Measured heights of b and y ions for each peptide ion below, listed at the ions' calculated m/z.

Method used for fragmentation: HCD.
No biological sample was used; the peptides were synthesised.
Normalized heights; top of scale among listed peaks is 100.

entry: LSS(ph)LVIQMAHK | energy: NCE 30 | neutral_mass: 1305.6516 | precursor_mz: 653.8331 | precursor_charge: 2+
mass|height (%)|Annotation
147.113|16.00|y1
201.123|15.00|b2
284.172|20.00|y2
355.209|6.00|y3
368.122|11.00|b3
413.734|6.00|y7^2
486.249|18.99|y4
580.274|11.00|b5
597.291|16.00|y10^2
614.308|37.01|y5
727.392|100.00|y6
826.460|50.00|y7
939.544|18.99|y8
1106.543|10.00|y9

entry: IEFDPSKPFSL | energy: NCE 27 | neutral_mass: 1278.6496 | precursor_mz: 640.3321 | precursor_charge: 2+
mass|height (%)|Annotation
132.102|4.00|y1
219.134|11.00|y2
243.134|100.00|b2
388.221|29.00|y7^2
390.202|8.00|b3
445.735|2.00|y8^2
463.255|18.01|y4
505.229|18.99|b4
519.269|4.00|y9^2
574.785|3.00|b10^2
583.790|2.00|y10^2
591.350|5.00|y5
602.282|1.00|b5
678.382|5.00|y6
689.314|2.00|b6
775.435|91.02|y7
817.409|4.00|b7
890.462|23.00|y8
1037.530|58.01|y9
1061.530|6.00|b9
1148.562|5.00|b10
1166.573|9.00|y10

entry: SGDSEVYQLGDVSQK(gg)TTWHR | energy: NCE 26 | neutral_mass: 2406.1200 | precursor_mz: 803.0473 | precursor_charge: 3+
mass|height (%)|Annotation
145.061|5.00|b2
175.119|5.00|y1
260.088|15.00|b3
300.156|3.00|y4^2
312.178|3.00|y2
347.120|7.00|b4
476.162|11.00|b5
498.257|3.00|y3
575.231|9.00|b6
579.294|6.00|y8^2
599.305|4.00|y4
628.828|4.00|y9^2
686.342|4.00|y10^2
700.353|5.00|y5
714.853|26.00|y11^2
771.395|25.00|y12^2
835.424|20.00|y13^2
916.956|100.00|y14^2
942.490|5.00|y6
966.490|39.99|y15^2
979.437|4.00|b9
1031.011|11.00|y16^2
1074.527|13.00|y17^2
1132.041|7.00|y18^2
1157.581|8.00|y8
1256.649|5.00|y9
1428.698|6.00|y11

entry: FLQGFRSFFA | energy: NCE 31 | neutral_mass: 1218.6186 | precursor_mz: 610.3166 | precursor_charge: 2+
mass|height (%)|Annotation
237.123|26.00|y2
261.160|35.01|b2
389.218|8.00|b3
480.240|8.00|y8^2
492.259|2.00|b8^2
536.782|4.00|y9^2
627.325|4.00|y5
774.393|10.00|y6
831.415|85.01|y7
836.441|7.00|b7
959.473|100.00|y8
983.510|18.99|b8
1072.557|7.00|y9
1130.578|4.00|b9

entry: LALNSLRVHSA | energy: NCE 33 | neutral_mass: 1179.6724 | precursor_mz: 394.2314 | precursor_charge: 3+
mass|height (%)|Annotation
177.087|33.01|y2
185.128|50.00|b2
314.146|18.01|y3
385.219|5.00|y7^2
413.214|6.00|y4
442.241|25.00|y8^2
498.783|28.00|y9^2
534.301|26.00|y10^2
569.315|16.00|y5
682.399|20.00|y6
769.432|56.98|y7
883.474|100.00|y8
996.559|3.00|y9

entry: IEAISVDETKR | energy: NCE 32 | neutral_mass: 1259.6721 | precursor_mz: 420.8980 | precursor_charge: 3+
mass|height (%)|Annotation
175.119|23.00|y1
243.134|25.00|b2
303.214|4.00|y2
314.171|8.00|b3
324.669|7.00|y5^2
374.203|8.00|y6^2
404.262|13.00|y3
417.719|27.00|y7^2
474.261|10.00|y8^2
509.780|5.00|y9^2
533.304|26.00|y4
574.301|2.00|y10^2
648.331|62.01|y5
747.400|24.00|y6
834.432|100.00|y7
947.516|8.00|y8

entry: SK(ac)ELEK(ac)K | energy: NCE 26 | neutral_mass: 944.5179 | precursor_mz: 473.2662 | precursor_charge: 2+
mass|height (%)|Annotation
147.113|9.00|y1
258.145|50.00|b2
317.218|23.00|y2
387.187|21.00|b3
429.750|18.01|y6^2
446.261|13.00|y3
500.271|4.00|b4
559.345|33.01|y4
629.314|3.00|b5
688.388|100.00|y5
799.420|2.00|b6
858.493|2.00|y6

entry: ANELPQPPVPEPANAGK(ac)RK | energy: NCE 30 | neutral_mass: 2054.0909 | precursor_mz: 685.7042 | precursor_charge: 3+
mass|height (%)|Annotation
147.113|2.00|y1
186.087|12.00|b2
315.130|26.00|b3
428.214|5.00|b4
442.259|3.00|y8^2
555.307|6.00|y10^2
653.367|3.00|y12^2
701.894|100.00|y13^2
814.449|20.00|y15^2
870.991|2.00|y16^2
883.511|4.00|y8
1109.606|10.00|y10
1305.727|2.00|y12
1402.780|5.00|y13

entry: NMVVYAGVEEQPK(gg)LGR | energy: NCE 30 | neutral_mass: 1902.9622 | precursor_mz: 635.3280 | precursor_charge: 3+
mass|height (%)|Annotation
175.119|4.00|y1
232.140|17.00|y2
246.091|56.01|b2
342.711|18.99|y5^2
345.159|54.00|b3
345.224|8.00|y3
444.228|6.00|b4
471.262|1.00|y7^2
535.783|3.00|y8^2
585.317|3.00|y9^2
587.362|4.00|y4
607.291|2.00|b5
613.828|9.00|y10^2
649.347|15.00|y11^2
678.328|1.00|b6
684.415|100.00|y5
730.878|18.01|y12^2
735.349|3.00|b7
780.412|6.00|y13^2
812.474|26.00|y6
829.947|3.00|y14^2
834.418|2.00|b8
941.516|28.00|y7
1070.559|45.00|y8
1169.627|6.00|y9
1226.649|22.00|y10
1297.686|14.00|y11
1460.749|4.00|y12

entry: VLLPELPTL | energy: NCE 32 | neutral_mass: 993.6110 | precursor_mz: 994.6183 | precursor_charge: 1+
mass|height (%)|Annotation
213.160|30.00|b2
233.150|10.00|y2
326.244|18.99|b3
330.202|100.00|y3
423.297|4.00|b4
443.286|26.00|y4
552.339|56.98|b5
665.423|17.00|b6
669.382|41.99|y6
782.466|9.00|y7

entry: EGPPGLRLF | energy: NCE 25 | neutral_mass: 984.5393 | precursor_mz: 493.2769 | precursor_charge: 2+
mass|height (%)|Annotation
166.086|6.00|y1
187.071|3.00|b2
279.170|2.00|y2
284.124|3.00|b3
351.719|5.00|y6^2
400.245|100.00|y7^2
428.756|3.00|y8^2
435.271|11.00|y3
548.355|7.00|y4
605.377|34.01|y5
702.430|62.01|y6
799.482|5.00|y7
820.468|1.00|b8

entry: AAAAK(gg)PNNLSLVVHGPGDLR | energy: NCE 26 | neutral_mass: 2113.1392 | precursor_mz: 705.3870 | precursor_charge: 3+
mass|height (%)|Annotation
143.081|4.00|b2
175.119|2.00|y1
214.119|7.00|b3
285.156|6.00|b4
288.203|16.00|y2
376.196|5.00|y7^2
425.730|2.00|y8^2
527.294|20.00|b5
557.304|2.00|y5
614.326|12.00|y6
745.907|2.00|y14^2
750.918|2.00|b14^2
751.385|11.00|y7
779.428|3.00|b15^2
794.434|100.00|y15^2
850.453|5.00|y8
913.979|6.00|b18^2
915.503|12.00|y16^2
949.521|4.00|y9
951.021|7.00|y17^2
986.540|3.00|y18^2
1149.637|3.00|y11

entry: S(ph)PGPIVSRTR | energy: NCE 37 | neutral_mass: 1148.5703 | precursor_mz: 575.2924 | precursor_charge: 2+
mass|height (%)|Annotation
175.119|13.00|y1
265.058|1.00|b2
276.167|3.00|y2
309.688|1.00|y5^2
414.756|52.98|y7^2
432.268|1.00|y3
443.267|30.00|y8^2
491.793|100.00|y9^2
519.300|7.00|y4
618.368|8.00|y5
731.452|4.00|y6
828.505|20.00|y7
885.526|7.00|y8

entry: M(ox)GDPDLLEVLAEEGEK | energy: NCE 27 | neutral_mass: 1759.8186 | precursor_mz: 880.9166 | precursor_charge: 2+
mass|height (%)|Annotation
147.113|4.00|y1
205.064|47.00|b2
320.091|68.02|b3
333.177|9.00|y3
417.144|3.00|b4
462.219|10.00|y4
532.171|8.00|b5
591.262|14.00|y5
645.255|21.00|b6
662.299|28.00|y6
721.375|33.01|y13^2
758.339|18.01|b7
775.383|28.00|y7
778.888|3.00|y14^2
874.452|23.00|y8
887.382|9.00|b8
986.450|11.00|b9
1003.494|49.00|y9
1099.534|6.00|b10
1116.578|42.99|y10
1170.571|3.00|b11
1229.662|17.00|y11
1299.614|1.00|b12
1344.689|9.00|y12
1441.742|100.00|y13
1556.769|5.00|y14
1613.791|3.00|y15